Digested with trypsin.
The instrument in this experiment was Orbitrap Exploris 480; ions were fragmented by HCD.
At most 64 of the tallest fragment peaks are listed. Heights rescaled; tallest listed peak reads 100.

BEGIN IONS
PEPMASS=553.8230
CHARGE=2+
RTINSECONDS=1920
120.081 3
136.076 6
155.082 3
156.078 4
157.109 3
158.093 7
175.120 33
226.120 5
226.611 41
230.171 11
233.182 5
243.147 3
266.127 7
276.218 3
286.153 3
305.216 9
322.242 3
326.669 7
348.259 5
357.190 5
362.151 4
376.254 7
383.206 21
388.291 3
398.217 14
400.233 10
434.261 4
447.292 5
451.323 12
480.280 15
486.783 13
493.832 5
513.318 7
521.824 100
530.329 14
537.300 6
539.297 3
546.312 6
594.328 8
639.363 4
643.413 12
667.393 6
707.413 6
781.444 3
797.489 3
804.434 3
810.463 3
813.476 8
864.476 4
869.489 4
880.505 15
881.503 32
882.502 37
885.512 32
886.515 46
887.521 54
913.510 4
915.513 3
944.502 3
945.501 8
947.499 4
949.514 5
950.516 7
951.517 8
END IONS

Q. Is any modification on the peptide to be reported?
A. Yes. What should be reported: a TMTpro tag on the N-terminus and oxidation on M3.

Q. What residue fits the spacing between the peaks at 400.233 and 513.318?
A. The match is leucine or isoleucine (L/I): gap 113.085, residue mass 113.084.

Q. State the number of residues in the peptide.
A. The peptide is 8 residues long.

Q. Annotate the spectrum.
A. 175.120 (y1 +R), 400.233 (y4 +PGA), 513.318 (y5 +L), 376.254 (b1 +(+304.21)-A), 447.292 (b2 +A), 594.328 (b3 +M(+15.99)), 707.413 (b4 +L), 157.109 (y1-H2O), 158.093 (y1-NH3), 286.153 (y3-NH3), 383.206 (y4-NH3), 667.393 (y7-CH4SO), 530.329 (b3-CH4SO), 643.413 (b4-CH4SO), 797.489 (b6-CH4SO), 348.259 (a1), 521.824 (prec-CH4SO++), 305.216 (cleaved tag)

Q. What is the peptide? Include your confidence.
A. (+304.21)-AAM(+15.99)LPGAR
Match probability: 98%
Other candidates: none